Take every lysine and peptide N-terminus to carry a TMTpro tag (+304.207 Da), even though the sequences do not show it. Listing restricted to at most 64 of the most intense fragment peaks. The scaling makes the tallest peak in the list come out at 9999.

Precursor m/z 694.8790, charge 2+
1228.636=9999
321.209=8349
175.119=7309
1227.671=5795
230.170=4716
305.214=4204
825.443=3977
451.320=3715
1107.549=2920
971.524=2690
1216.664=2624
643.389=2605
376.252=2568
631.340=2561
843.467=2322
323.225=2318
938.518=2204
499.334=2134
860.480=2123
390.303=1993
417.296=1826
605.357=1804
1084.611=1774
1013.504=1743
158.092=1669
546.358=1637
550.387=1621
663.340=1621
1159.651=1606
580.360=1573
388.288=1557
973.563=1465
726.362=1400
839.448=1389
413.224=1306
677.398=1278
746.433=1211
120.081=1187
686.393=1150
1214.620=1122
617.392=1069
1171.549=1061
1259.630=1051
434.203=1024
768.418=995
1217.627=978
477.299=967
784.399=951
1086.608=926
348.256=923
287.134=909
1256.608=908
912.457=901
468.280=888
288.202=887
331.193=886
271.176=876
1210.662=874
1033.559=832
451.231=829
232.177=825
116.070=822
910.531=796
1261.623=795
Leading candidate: ATQYGIFER (secure, 99%)
Mods: only the fixed ones
Mass error: +1.0 ppm
Matched intensity: 27%
Protein match: Palmitoyltransferase ZDHHC13 (Zdhhc13, Q9CWU2)
Observed mass: 1387.743 Da
Order not fixed by the main ion series: F7-E8
Peak labels: 120.081 -> imm F | 158.092 -> y1-NH3 | 175.119 -> y1 | 287.134 -> y2-NH3 | 305.214 -> intact tag | 348.256 -> a1 | 376.252 -> b1 | 434.203 -> y3-NH3 | 451.231 -> y3 | 477.299 -> b2 | 605.357 -> b3 | 768.418 -> b4 | 784.399 -> y6 | 825.443 -> b5 | 910.531 -> a6 | 912.457 -> y7 | 938.518 -> b6 | 1013.504 -> y8

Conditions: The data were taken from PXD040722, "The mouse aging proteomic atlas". Biological source: Mus musculus. Proteolytic enzyme: trypsin. Run on Orbitrap Fusion Lumos.